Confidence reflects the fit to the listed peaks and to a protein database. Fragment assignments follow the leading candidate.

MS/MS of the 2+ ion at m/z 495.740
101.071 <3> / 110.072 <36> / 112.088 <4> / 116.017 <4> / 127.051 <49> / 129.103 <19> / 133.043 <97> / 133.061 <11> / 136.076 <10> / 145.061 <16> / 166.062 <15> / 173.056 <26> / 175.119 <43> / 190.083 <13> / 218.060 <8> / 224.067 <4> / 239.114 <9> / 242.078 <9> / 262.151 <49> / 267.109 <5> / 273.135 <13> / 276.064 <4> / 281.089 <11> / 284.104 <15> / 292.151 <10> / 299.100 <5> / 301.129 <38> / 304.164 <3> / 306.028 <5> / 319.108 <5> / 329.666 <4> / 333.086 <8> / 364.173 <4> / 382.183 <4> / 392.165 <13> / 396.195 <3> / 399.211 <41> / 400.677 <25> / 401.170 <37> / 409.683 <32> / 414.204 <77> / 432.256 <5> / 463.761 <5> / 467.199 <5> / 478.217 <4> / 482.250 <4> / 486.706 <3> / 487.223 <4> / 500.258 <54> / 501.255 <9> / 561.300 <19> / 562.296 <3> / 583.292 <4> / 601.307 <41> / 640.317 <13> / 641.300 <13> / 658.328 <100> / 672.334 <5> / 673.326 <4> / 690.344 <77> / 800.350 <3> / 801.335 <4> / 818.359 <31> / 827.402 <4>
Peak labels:
  690.34 y5
  414.20 y6²⁺
  175.12 y1
  301.13 b2
  110.07 immonium H
  561.30 y4
  273.14 a2
  136.08 immonium Y
  672.33 y5-H2O
  432.26 y3
  827.40 y6
  112.09 immonium R-NH3
  487.22 precursor-NH3²⁺
  304.16 y2
First choice: YHEEKER
Est. probability: 90%
Elemental formula: C42H63N13O15
Calculated mass: 989.4567 Da
Bonds covered: 6 of 6
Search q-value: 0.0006
Protein: Splicing factor 3A subunit 3 (SF3A3, Q12874)
Location: 11-17
Neutral mass: 989.465 Da

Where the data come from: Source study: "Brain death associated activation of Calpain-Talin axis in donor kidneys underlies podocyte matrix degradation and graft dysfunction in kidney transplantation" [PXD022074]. This one is from Homo sapiens. Recorded for this sample: run type: fraction series; material: kidney cortex biopsy, pooled; fraction: gel slice 12. The protease used was trypsin. Spectra from Q Exactive HF.